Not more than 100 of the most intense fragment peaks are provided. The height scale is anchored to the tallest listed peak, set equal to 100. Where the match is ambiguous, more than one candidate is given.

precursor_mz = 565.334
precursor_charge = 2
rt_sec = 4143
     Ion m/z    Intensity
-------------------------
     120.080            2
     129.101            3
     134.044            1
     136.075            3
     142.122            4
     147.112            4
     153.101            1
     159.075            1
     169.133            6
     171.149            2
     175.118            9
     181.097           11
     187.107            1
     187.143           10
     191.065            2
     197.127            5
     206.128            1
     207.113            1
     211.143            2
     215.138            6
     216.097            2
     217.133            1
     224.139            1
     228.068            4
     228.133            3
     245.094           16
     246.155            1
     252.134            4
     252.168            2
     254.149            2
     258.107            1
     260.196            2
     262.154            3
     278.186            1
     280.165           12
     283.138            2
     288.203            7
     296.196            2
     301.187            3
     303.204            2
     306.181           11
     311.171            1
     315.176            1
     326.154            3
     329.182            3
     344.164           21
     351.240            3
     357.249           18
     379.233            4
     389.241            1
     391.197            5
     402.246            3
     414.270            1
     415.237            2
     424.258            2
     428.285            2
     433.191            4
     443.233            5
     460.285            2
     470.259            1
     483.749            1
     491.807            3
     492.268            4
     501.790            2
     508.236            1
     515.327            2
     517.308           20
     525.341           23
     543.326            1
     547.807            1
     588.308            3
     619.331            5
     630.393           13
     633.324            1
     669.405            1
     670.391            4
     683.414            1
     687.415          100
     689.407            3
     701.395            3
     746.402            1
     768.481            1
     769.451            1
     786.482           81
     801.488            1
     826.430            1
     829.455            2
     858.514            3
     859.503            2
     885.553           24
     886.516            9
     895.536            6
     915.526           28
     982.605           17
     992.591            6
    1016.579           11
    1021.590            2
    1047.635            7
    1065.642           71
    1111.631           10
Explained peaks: 147.112 = y1+ +K, 260.196 = y2+ +L, 357.249 = y3+ +P, 428.285 = y4+ +A, 525.341 = y5+ +P, 801.488 = y7+ +LY, 858.514 = y8+ +G, 915.526 = y9+ +G, 1016.579 = y10+ +T, 215.138 = b2+ +LT, 329.182 = b4+ +GG, 129.101 = y1-H2O+, 197.127 = b2-H2O+, 254.149 = b3-H2O+, 311.171 = b4-H2O+, 424.258 = b5-H2O+, 187.143 = a2+, 301.187 = a4+, 136.075 = imm(Y)
Proposed peptides:
1) LTGGLYPAPLK (confidence 99%)
Modifications: none
Molecular formula: C54H88N12O14
Theoretical neutral mass: 1128.6543 Da
Explained intensity: 18%
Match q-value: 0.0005
Measured neutral mass: 1128.653 Da

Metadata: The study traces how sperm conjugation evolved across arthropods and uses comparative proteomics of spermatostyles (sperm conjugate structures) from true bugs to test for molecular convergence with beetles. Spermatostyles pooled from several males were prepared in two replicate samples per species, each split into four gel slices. Experimental condition: organism: Cuerna striata; material: spermatostyles (pooled from several males); extract: SDS-PAGE gel slice, in-gel tryptic digest; fraction: gel slice 3. The digesting enzyme was trypsin. Mass spectrometer used: Orbitrap Fusion Lumos.